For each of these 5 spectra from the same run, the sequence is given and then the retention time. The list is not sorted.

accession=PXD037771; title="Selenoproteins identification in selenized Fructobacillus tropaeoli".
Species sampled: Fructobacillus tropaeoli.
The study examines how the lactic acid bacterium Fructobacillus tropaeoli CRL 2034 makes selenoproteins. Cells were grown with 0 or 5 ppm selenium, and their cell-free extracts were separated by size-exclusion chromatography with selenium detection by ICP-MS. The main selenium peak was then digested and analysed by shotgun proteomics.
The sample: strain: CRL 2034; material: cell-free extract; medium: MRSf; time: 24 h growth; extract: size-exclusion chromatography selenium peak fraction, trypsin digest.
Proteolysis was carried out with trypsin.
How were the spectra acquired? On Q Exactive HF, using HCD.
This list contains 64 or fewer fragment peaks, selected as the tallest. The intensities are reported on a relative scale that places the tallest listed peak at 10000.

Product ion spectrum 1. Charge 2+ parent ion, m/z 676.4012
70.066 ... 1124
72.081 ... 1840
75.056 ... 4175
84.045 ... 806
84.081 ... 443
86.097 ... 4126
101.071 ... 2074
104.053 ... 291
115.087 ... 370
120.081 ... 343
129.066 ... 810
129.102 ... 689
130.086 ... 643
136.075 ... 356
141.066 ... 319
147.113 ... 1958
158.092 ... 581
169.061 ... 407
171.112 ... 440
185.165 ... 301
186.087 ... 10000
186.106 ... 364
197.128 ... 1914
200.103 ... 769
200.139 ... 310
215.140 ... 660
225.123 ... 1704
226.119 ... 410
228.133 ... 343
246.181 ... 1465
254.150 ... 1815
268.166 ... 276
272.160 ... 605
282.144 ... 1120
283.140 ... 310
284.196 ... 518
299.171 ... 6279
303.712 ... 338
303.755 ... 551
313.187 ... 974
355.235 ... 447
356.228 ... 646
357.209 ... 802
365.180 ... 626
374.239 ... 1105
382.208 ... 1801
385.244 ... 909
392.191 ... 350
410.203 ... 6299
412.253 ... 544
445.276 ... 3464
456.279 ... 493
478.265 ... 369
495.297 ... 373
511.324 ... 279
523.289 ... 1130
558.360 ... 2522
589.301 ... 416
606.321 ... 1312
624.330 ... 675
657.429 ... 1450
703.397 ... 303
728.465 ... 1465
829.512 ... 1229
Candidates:
1. (pyro)-QIGQLTAVIAQVK, 99%
Matched peaks:
72.081: imm V
84.045: a1
84.081: imm K-NH3
86.097: imm L/I
101.071: imm Q
129.102: y1-H2O
130.086: y1-NH3
147.113: y1
158.092: int GQ-CO
171.112: int IG
186.087: int GQ
197.128: a2
200.103: int AQ
200.139: int QV-CO
215.140: int LT
225.123: b2
228.133: int QV
246.181: y2
254.150: a3
272.160: int TAV
282.144: b3
284.196: int AVI
299.171: int IGQ
313.187: int IAQ
355.235: int AVIA
356.228: y3-H2O
357.209: y3-NH3
374.239: y3
382.208: a4
385.244: int LTAV
392.191: b4-H2O
410.203: b4
412.253: int IGQL
445.276: y4
523.289: b5
558.360: y5
606.321: b6-H2O
624.330: b6
657.429: y6
728.465: y7
829.512: y8
RT: 72.1 min

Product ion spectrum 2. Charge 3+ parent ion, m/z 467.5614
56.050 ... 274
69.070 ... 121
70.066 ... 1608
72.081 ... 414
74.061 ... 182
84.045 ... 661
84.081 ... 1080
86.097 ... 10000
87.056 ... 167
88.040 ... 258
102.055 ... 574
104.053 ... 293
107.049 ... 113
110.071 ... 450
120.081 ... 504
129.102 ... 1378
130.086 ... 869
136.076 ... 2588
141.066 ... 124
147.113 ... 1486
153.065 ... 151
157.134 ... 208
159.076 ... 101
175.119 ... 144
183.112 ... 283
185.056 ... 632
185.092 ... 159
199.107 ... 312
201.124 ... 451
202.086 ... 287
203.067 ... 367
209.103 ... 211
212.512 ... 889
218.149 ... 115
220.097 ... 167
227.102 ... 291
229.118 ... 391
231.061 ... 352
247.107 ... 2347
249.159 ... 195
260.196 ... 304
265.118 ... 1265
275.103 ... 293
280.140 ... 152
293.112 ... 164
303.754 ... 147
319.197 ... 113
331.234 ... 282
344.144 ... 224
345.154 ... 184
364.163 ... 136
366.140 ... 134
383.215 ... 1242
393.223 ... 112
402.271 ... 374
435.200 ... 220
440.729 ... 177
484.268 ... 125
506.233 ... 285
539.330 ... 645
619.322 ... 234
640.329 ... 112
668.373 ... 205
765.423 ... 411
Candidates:
1. EYLDDPEHAALK, 99%
Matched peaks:
70.066: imm P
74.061: y1++
84.045: imm E-H2O
84.081: imm K-NH3
86.097: imm L/I
88.040: imm D
102.055: a1
110.071: imm H
129.102: y1-H2O
130.086: y1-NH3
136.076: imm Y
147.113: y1
199.107: int PE-CO
201.124: int LD-CO
203.067: int DD-CO
209.103: int HA
227.102: int PE
229.118: int LD
231.061: int DD
260.196: y2
265.118: a2
275.103: b2-H2O
280.140: int HAA
293.112: b2
331.234: y3
344.144: int LDD
364.163: int PEH
383.215: y7++
393.223: int HAAL
402.271: y4
435.200: int PEHA
440.729: y8++
506.233: int PEHAA
539.330: y5
619.322: int PEHAAL
668.373: y6
765.423: y7
RT: 36.8 min

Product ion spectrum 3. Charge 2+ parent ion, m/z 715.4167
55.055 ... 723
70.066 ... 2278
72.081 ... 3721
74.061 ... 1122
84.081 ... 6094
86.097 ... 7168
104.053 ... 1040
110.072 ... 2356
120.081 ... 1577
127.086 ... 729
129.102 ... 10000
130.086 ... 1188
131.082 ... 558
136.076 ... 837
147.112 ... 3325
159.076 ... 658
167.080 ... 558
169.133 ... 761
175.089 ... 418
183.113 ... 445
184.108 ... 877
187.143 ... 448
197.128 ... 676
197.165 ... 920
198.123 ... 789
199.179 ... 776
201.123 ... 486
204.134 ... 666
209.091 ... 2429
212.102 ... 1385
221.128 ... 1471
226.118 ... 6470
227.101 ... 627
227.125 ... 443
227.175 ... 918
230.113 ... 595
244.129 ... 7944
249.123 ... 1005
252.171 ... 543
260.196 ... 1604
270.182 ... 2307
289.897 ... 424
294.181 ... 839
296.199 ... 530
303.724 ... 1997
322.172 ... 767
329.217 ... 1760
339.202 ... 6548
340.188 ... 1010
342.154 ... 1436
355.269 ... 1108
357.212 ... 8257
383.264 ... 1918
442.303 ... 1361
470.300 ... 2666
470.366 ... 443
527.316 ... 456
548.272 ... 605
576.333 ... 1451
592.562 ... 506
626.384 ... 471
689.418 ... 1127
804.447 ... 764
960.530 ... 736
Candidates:
1. DKLIGVDLGGTTIK, 99%
Matched peaks:
72.081: imm V
74.061: imm T
84.081: imm K-NH3
86.097: imm L/I
129.102: y1-H2O
130.086: y1-NH3
131.082: int GT-CO
147.112: y1
159.076: int GT
199.179: int LI-CO
226.118: b2-H2O
227.101: b2-NH3
227.175: int LI
244.129: b2
260.196: y2
270.182: int IGV
329.217: a3
339.202: b3-H2O
340.188: b3-NH3
355.269: int KLI
357.212: b3
383.264: int LIGV
442.303: a4
470.300: b4
527.316: b5
576.333: y6
626.384: b6
689.418: y7
804.447: y8
960.530: y10
RT: 48.1 min

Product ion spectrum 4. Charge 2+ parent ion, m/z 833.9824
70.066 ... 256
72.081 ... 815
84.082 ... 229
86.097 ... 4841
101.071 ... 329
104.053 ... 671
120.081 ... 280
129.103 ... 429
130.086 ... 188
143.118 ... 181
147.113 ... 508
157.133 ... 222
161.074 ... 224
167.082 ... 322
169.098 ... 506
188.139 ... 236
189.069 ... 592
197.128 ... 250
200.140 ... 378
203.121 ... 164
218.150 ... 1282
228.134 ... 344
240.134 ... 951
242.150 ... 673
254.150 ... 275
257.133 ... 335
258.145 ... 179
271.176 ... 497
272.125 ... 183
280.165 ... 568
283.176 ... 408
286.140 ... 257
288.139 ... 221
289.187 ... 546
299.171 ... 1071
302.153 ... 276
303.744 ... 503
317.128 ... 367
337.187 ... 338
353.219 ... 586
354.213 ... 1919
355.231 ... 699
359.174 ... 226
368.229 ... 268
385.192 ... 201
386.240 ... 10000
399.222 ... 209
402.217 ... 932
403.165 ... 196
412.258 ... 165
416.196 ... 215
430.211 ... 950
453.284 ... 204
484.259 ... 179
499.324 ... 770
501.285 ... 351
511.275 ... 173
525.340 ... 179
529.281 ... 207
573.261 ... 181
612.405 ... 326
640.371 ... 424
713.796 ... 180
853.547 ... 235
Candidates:
1. AGLGMVDGILQLIPAAK, 99%
Matched peaks:
70.066: imm P
72.081: imm V
84.082: imm K-NH3
86.097: imm L/I
101.071: a2
104.053: imm M
129.103: y1-H2O
130.086: y1-NH3
147.113: y1
161.074: int GM-CO
169.098: int PA
189.069: int GM
200.140: y2-H2O
218.150: y2
228.134: int GLG
240.134: int PAA
242.150: b3
271.176: y3-H2O
272.125: int VDG
286.140: int DGI
288.139: int GMV
289.187: y3
299.171: b4
302.153: int LGM
353.219: int IPAA
355.231: int ILQ
359.174: int GLGM
368.229: y4-H2O
386.240: y4
399.222: int DGIL
402.217: a5
403.165: int GMVD
412.258: int GILQ
430.211: b5
499.324: y5
501.285: a6
529.281: b6
612.405: y6
853.547: y8
RT: 75.4 min

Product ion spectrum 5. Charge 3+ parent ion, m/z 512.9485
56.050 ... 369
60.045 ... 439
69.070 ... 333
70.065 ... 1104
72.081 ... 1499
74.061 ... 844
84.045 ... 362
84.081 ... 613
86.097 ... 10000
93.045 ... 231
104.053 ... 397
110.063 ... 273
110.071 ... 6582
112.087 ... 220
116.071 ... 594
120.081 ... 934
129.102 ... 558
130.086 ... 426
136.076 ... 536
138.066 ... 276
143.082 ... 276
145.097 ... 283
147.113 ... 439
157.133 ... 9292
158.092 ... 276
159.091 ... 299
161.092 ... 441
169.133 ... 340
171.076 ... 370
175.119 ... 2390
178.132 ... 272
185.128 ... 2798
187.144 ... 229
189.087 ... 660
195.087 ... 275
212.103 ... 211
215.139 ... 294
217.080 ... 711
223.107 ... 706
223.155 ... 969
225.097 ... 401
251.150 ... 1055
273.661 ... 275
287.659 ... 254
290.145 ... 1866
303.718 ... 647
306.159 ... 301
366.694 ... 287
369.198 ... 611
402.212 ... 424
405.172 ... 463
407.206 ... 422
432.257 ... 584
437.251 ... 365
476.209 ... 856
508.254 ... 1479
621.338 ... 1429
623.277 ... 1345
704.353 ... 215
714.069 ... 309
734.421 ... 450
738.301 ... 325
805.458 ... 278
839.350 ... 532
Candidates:
1. HLVSHGTAIITTMR, 99%
Matched peaks:
60.045: imm S
72.081: imm V
74.061: imm T
86.097: imm L/I
104.053: imm M
110.071: imm H
112.087: imm R-NH3
157.133: int AI-CO
158.092: y1-NH3
175.119: y1
185.128: int AI
187.144: int IT-CO
195.087: int HG
215.139: int IT
223.155: a2
225.097: int SH
251.150: b2
287.659: b5++
306.159: y2
366.694: b7++
402.212: b8++
407.206: y3
437.251: b4
508.254: y4
621.338: y5
734.421: y6
805.458: y7
RT: 38.8 min